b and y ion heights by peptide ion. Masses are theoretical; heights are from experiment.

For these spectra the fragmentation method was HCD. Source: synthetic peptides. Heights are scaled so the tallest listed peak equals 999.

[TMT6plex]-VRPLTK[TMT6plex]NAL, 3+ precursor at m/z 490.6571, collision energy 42
132.102   559 (y1)
203.139   360 (y2)
243.174   599 (b2^2+)
291.700   40 (b3^2+)
329.239   999 (b1)
348.242   120 (b4^2+)
398.766   120 (b5^2+)
485.340   480 (b2)
493.316   80 (y7^2+)
571.366   240 (y8^2+)
634.416   200 (b7^2+)
674.440   360 (y4)
695.477   80 (b4)
775.488   360 (y5)
796.524   280 (b5)
888.572   80 (y6)
985.624   360 (y7)

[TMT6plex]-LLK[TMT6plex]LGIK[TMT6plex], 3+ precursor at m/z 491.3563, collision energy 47
343.254   999 (b1)
376.276   869 (y1)
407.302   250 (b3^2+)
456.338   509 (b2)
463.844   90 (b4^2+)
489.360   200 (y2)
492.355   220 (b5^2+)
508.865   100 (y5^2+)
546.381   649 (y3)
548.897   40 (b6^2+)
565.407   180 (y6^2+)
659.465   759 (y4)
813.596   30 (b3)
983.702   40 (b5)
1129.807   30 (y6)

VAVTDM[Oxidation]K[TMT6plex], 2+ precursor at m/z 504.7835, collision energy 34
171.113   999 (b2)
270.181   230 (b3)
370.197   529 (y4^2+)
376.276   500 (y1)
419.731   200 (y5^2+)
523.311   529 (y2)
638.338   579 (y3)
739.386   809 (y4)
838.454   140 (y5)

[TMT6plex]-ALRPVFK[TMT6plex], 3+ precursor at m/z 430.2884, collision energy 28
262.176   80 (y2^2+)
285.700   999 (b3^2+)
301.207   70 (b1)
360.236   250 (y4^2+)
376.276   440 (y1)
383.760   40 (b5^2+)
414.291   160 (b2)
457.295   110 (b6^2+)
494.829   100 (y6^2+)
523.344   829 (y2)
570.393   90 (b3)
622.413   100 (y3)
719.465   480 (y4)

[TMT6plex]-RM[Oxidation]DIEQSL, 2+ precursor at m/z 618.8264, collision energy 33
132.102   247 (y1)
219.134   685 (y2)
347.193   202 (y3)
381.212   135 (b4^2+)
386.271   90 (b1)
445.734   819 (b5^2+)
476.235   56 (y4)
509.763   999 (b6^2+)
553.279   965 (b7^2+)
589.319   135 (y5)
648.334   326 (b3)
761.418   67 (b4)
890.460   146 (b5)
1018.519   225 (b6)

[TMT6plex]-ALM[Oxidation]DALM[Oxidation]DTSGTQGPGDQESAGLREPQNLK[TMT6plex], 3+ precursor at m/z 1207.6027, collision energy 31
301.207   154 (b1)
376.276   154 (y1)
414.291   154 (b2)
676.354   230 (b4)
721.420   230 (y11^2+)
828.514   230 (y5)
849.970   999 (y13^2+)
860.475   154 (b6)
984.521   154 (y16^2+)
1013.032   230 (y17^2+)
1077.061   77 (y18^2+)
1122.537   230 (b8)
1156.096   77 (y20^2+)
1199.612   154 (y21^2+)
1250.135   615 (y22^2+)
1473.227   154 (y26^2+)

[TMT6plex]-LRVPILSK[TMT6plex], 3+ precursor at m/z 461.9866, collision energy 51
250.181   999 (b2^2+)
299.716   51 (b3^2+)
343.254   717 (b1)
345.242   102 (y4^2+)
348.242   205 (b4^2+)
376.276   410 (y1)
404.784   77 (b5^2+)
463.308   794 (y2)
499.355   282 (b2)
576.392   435 (y3)
598.424   51 (b3)
689.476   77 (y4)
695.477   51 (b4)
786.529   77 (y5)
808.561   51 (b5)

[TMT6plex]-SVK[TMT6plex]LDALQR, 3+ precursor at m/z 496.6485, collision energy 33
175.119   320 (y1)
303.178   10 (y2)
317.202   40 (b1)
387.268   80 (b3^2+)
416.271   40 (b2)
443.810   40 (b4^2+)
487.299   490 (y4)
501.323   999 (b5^2+)
536.842   460 (b6^2+)
586.372   60 (y8^2+)
593.384   350 (b7^2+)
602.326   30 (y5)
657.413   280 (b8^2+)
715.410   20 (y6)

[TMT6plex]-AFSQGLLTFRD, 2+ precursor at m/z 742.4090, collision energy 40
290.146   143 (y2)
301.207   805 (b1)
437.214   112 (y3)
448.276   336 (b2)
535.308   255 (b3)
538.262   133 (y4)
651.346   92 (y5)
663.366   255 (b4)
720.388   999 (b5)
764.430   41 (y6)
821.452   112 (y7)
833.472   520 (b6)
946.556   163 (b7)
949.510   51 (y8)
1036.542   92 (y9)
1183.611   51 (y10)

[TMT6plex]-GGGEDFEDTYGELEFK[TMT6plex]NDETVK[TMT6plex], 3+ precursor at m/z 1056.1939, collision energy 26
287.192   60 (b1)
376.276   539 (y1)
475.344   80 (y2)
530.277   100 (b4)
576.392   180 (y3)
645.304   549 (b5)
646.385   110 (y7^2+)
705.434   500 (y4)
719.919   400 (y8^2+)
784.440   140 (y9^2+)
820.461   110 (y5)
840.982   330 (y10^2+)
905.504   50 (y11^2+)
921.415   100 (b7)
934.014   100 (y12^2+)
934.504   240 (y6)
1015.546   130 (y13^2+)
1036.442   569 (b8)
1066.070   999 (y14^2+)
1117.039   150 (b16^2+)
1123.583   70 (y15^2+)
1174.060   100 (b17^2+)
1231.574   500 (b18^2+)
1261.639   370 (y17^2+)
1296.095   90 (b19^2+)
1346.619   70 (b20^2+)
1396.153   110 (b21^2+)

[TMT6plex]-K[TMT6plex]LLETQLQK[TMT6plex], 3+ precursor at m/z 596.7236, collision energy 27
252.671   40 (y2^2+)
294.218   120 (b1^2+)
309.213   70 (y3^2+)
350.760   220 (b2^2+)
373.242   50 (y4^2+)
376.276   490 (y1)
407.302   569 (b3^2+)
423.766   50 (y5^2+)
471.823   999 (b4^2+)
504.334   769 (y2)
522.347   519 (b5^2+)
586.376   989 (b6^2+)
617.418   470 (y3)
642.918   859 (b7^2+)
700.512   20 (b2)
706.948   260 (b8^2+)
745.477   110 (y4)
846.525   160 (y5)
942.639   50 (b4)
975.567   100 (y6)
1171.745   30 (b6)

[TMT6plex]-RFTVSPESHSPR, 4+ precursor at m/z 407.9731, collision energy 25
175.119   180 (y1)
180.106   20 (y3^2+)
248.635   250 (y4^2+)
272.172   400 (y2)
292.151   430 (y5^2+)
359.204   769 (y3)
410.748   260 (b5^2+)
424.230   220 (b9^3+)
453.240   120 (b10^3+)
485.591   50 (b11^3+)
496.263   180 (y4)
523.795   999 (b7^2+)
567.311   759 (b8^2+)
583.295   80 (y5)
635.841   70 (b9^2+)